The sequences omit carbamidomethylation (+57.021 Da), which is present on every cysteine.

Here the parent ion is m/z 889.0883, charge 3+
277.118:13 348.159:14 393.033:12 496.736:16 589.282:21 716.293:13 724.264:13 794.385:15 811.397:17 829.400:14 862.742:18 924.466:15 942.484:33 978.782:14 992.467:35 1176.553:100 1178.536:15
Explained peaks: FE internal at 277.12, y9++ at 496.74, y7 at 794.39, b7-H2O at 811.40, b7 at 829.40, b8-H2O at 924.47, b8 at 942.48, y9 at 992.47, y11 at 1176.55
Top candidate: EITQEDLIFEAAEPSPTSMDVNTK
Reliability: 60%
Precursor neutral mass: 2664.243 Da

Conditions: Species in the dataset: Ramazzottius varieornatus and Hypsibius exemplaris. Recorded for this sample: material: storage cells; treatment: starved 48 h. The protease here was trypsin. The fragmentation method was HCD, and the measurements were made on Orbitrap Exploris 480.